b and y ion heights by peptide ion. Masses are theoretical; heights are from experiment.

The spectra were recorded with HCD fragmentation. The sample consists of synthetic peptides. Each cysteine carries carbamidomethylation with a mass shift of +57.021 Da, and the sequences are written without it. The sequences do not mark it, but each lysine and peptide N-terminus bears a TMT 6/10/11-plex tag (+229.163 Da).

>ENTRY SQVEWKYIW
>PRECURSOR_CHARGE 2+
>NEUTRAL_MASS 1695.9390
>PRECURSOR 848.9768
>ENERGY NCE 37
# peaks
205.097  3% y(1)+
317.202  25% b(1)+
445.261  41% b(2)+
544.329  32% b(3)+
608.858  89% b(6)++
673.372  79% b(4)+
690.390  100% b(7)++
746.932  49% b(8)++
838.502  28% y(4)+
859.451  36% b(5)+
1024.582  25% y(5)+
1153.624  19% y(6)+
1216.709  4% b(6)+
1252.693  11% y(7)+
1380.751  7% y(8)+
END

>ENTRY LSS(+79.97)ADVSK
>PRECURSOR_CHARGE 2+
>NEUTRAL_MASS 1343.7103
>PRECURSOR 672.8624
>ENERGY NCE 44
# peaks
343.254  76% b(1)+
376.276  100% y(1)+
430.286  30% b(2)+
463.308  64% y(2)+
562.376  66% y(3)+
677.403  12% y(4)+
748.440  7% y(5)+
END

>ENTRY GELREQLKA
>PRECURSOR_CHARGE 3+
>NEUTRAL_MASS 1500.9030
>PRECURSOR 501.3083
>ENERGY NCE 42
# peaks
287.192  15% b(1)+
343.213  21% b(4)++
407.735  7% b(5)++
416.234  100% b(2)+
447.313  76% y(2)+
471.764  7% b(6)++
487.303  4% y(6)++
529.318  38% b(3)+
543.845  58% y(7)++
560.397  43% y(3)+
688.456  17% y(4)+
814.462  7% b(5)+
817.498  22% y(5)+
1055.605  4% b(7)+
END

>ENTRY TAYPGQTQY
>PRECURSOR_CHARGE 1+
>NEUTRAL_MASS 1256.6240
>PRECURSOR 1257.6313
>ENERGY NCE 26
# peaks
331.218  6% b(1)+
402.255  20% b(2)+
411.187  1% y(3)+
565.318  100% b(3)+
662.371  4% b(4)+
693.320  95% y(6)+
719.393  9% b(5)+
847.451  38% b(6)+
856.384  25% y(7)+
927.421  4% y(8)+
948.499  25% b(7)+
1076.557  35% b(8)+
END

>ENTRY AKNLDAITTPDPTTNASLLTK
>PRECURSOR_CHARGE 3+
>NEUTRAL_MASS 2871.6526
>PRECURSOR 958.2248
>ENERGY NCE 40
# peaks
301.207  6% b(1)+
329.736  1% b(2)++
376.276  23% y(1)+
386.758  5% b(3)++
443.300  4% b(4)++
477.323  29% y(2)+
500.813  100% b(5)++
536.332  58% b(6)++
590.407  26% y(3)+
592.874  24% b(7)++
643.398  11% b(8)++
658.465  5% b(2)+
693.922  3% b(9)++
703.492  13% y(4)+
772.508  9% b(3)+
790.524  21% y(5)+
799.961  4% b(11)++
861.561  12% y(6)+
885.592  4% b(4)+
975.604  9% y(7)+
1000.619  37% b(5)+
1071.656  20% b(6)+
1076.651  8% y(8)+
1177.699  3% y(9)+
1184.740  11% b(7)+
1274.752  11% y(10)+
1285.788  4% b(8)+
1386.836  2% b(9)+
1486.831  3% y(12)+
1598.915  2% b(11)+
END

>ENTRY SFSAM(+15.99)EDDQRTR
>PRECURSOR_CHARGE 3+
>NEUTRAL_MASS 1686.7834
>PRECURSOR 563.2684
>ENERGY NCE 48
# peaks
175.119  28% y(1)+
216.638  3% y(3)++
276.167  20% y(2)+
280.667  100% y(4)++
317.202  24% b(1)+
338.180  23% y(5)++
395.694  5% y(6)++
460.215  2% y(7)++
464.271  19% b(2)+
551.303  25% b(3)+
560.326  3% y(4)+
622.340  14% b(4)+
675.353  1% y(5)+
END

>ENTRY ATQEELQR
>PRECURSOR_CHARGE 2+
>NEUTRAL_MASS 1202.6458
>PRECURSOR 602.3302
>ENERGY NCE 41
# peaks
175.119  88% y(1)+
301.207  22% b(1)+
303.178  8% y(2)+
402.255  20% b(2)+
416.262  34% y(3)+
530.314  29% b(3)+
545.304  22% y(4)+
659.356  58% b(4)+
788.399  100% b(5)+
802.405  6% y(6)+
901.483  20% b(6)+
903.453  23% y(7)+
END

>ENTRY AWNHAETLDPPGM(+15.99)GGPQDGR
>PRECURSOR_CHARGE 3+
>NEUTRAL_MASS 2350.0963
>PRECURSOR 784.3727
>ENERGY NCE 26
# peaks
232.140  4% y(2)+
369.698  6% b(4)++
405.216  8% b(5)++
469.738  16% b(6)++
494.219  3% y(10)++
520.262  18% b(7)++
542.746  74% y(11)++
572.279  1% y(5)+
576.804  5% b(8)++
600.259  3% y(12)++
601.330  3% b(3)+
634.317  100% b(9)++
682.843  8% b(10)++
686.322  3% y(7)+
738.388  5% b(4)+
759.881  1% b(12)++
809.426  4% b(5)+
833.398  2% b(13)++
890.378  4% y(9)+
938.468  2% b(6)+
987.431  17% y(10)+
1039.516  2% b(7)+
1060.489  1% b(18)++
1084.484  64% y(11)+
1152.600  4% b(8)+
1199.511  11% y(12)+
1267.627  42% b(9)+
1312.595  2% y(13)+
1413.643  3% y(14)+
1542.685  2% y(15)+
END

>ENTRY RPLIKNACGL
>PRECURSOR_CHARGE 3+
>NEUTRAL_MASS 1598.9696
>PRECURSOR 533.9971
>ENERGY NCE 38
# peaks
132.102  89% y(1)+
189.123  97% y(2)+
193.639  73% b(1)++
298.708  18% b(3)++
349.154  100% y(3)+
355.250  10% b(4)++
386.271  86% b(1)+
420.191  8% y(4)+
590.900  73% b(6)++
596.408  10% b(3)+
607.860  10% y(9)++
626.419  65% b(7)++
706.434  27% b(8)++
709.492  16% b(4)+
734.945  32% b(9)++
891.492  32% y(6)+
1004.576  8% y(7)+
1214.713  24% y(9)+
END

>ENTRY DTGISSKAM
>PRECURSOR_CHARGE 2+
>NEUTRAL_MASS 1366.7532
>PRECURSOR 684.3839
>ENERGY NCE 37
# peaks
150.058  8% y(1)+
221.095  3% y(2)+
345.197  93% b(1)+
446.245  35% b(2)+
503.266  85% b(3)+
574.340  74% b(7)++
578.353  28% y(3)+
609.858  39% b(8)++
616.350  94% b(4)+
665.385  38% y(4)+
703.382  53% b(5)+
752.417  100% y(5)+
790.414  26% b(6)+
865.501  16% y(6)+
922.523  48% y(7)+
1023.571  68% y(8)+
END

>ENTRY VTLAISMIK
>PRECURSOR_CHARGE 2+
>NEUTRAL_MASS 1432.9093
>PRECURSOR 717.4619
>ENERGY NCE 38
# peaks
329.239  88% b(1)+
376.276  88% y(1)+
430.286  65% b(2)+
489.360  38% y(2)+
543.370  61% b(3)+
614.407  100% b(4)+
620.400  30% y(3)+
707.432  88% y(4)+
727.492  53% b(5)+
814.524  34% b(6)+
820.516  39% y(5)+
891.553  35% y(6)+
945.564  14% b(7)+
1004.638  15% y(7)+
1058.648  13% b(8)+
1105.685  41% y(8)+
END

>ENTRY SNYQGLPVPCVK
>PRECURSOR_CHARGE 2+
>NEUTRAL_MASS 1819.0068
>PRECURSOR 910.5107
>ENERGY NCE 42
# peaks
317.202  29% b(1)+
376.276  44% y(1)+
431.245  41% b(2)+
475.344  23% y(2)+
594.308  26% b(3)+
635.375  11% y(3)+
722.367  40% b(4)+
732.428  100% y(4)+
752.413  1% y(11)++
779.389  71% b(5)+
831.496  5% y(5)+
892.473  34% b(6)+
928.549  12% y(6)+
989.525  5% b(7)+
1088.594  4% b(8)+
END